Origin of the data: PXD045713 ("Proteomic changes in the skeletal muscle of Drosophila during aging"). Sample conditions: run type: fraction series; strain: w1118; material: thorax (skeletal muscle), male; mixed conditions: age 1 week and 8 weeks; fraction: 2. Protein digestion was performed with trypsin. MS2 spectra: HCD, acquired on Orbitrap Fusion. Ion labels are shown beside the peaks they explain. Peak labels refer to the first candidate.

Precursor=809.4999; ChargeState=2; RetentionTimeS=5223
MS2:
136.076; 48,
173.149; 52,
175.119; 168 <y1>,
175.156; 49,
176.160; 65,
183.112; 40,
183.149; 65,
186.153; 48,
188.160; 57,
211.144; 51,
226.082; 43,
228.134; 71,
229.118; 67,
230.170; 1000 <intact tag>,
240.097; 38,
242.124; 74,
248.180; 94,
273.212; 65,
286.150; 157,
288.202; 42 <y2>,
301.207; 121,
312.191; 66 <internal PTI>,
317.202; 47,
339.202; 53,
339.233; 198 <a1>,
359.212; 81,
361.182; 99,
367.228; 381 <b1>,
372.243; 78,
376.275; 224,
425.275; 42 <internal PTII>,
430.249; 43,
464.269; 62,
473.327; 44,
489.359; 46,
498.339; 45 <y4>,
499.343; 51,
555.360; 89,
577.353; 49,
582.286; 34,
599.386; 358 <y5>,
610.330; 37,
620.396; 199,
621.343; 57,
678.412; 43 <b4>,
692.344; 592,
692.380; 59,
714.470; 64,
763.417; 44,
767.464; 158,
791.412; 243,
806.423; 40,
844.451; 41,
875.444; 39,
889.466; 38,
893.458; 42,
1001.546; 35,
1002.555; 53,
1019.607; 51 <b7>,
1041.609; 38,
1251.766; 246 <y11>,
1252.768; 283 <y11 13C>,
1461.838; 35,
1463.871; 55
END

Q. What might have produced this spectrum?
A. {"(+229.16)-HPTIILDTPILR": "confident"}

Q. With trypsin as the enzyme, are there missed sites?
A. The peptide contains none.

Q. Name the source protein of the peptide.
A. Insulin-degrading enzyme (Ide, P22817), residues 520 to 531.

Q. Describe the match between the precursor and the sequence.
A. The calculated value is m/z 809.4981, and the resulting error is +2.2 ppm.